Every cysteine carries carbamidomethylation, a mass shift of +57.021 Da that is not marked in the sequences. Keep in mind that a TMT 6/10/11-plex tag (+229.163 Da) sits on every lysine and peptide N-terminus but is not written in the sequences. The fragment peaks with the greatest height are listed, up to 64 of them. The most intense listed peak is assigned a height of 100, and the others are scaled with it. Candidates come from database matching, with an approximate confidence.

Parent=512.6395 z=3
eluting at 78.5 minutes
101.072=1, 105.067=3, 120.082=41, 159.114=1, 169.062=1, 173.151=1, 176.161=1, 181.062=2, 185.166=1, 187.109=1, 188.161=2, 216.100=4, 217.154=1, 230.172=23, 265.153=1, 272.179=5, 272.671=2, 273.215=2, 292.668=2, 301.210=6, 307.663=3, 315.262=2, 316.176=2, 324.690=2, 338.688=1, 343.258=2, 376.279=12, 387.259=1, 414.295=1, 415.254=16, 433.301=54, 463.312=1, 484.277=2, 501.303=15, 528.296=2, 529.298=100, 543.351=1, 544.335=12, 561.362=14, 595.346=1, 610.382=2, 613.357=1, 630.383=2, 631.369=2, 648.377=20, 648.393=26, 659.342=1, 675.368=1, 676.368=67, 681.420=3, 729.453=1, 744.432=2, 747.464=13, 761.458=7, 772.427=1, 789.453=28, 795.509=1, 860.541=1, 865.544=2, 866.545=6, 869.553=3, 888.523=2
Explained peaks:
376.279  y1 +K
433.301  y2 +G
217.154  y2^2
561.362  y3 +Q
648.393  y4 +S
747.464  y5 +V
860.541  y6 +L
301.210  b1 +A
415.254  b2 +N
529.298  b3 +N
676.368  b4 +F
789.453  b5 +L
888.523  b6 +V
543.351  y3-18
544.335  y3-17
272.671  y3-17^2
630.383  y4-18
631.369  y4-17
729.453  y5-18
659.342  b4-17
772.427  b5-17
273.215  a1
387.259  a2
501.303  a3
648.377  a4
761.458  a5
159.114  internal VS-28
187.109  internal VS
216.100  internal SQ
101.072  imm Q
120.082  imm F
230.172  whole tag
Proposed peptide: ANNFLVSQGK (99%)
Molecular formula: C63[13C]8H116N16[15N]2O19 | Calculated monoisotopic mass: 1534.8873 Da | Error: +6.1 ppm | Bond coverage: 9 of 9 | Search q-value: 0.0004 | Species: Desulfitobacterium hafniense | Neutral mass: 1534.897 Da

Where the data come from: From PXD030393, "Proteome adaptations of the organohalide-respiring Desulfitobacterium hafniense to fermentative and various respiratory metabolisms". Taxon: Desulfitobacterium hafniense DCB-2. Experimental condition: strain: DCB-2; material: cells; extract: OFF-Gel peptide fraction; fraction: 12. Proteolysis was carried out with trypsin. Mass spectrometer: Orbitrap Fusion Lumos. Fragmentation method: HCD.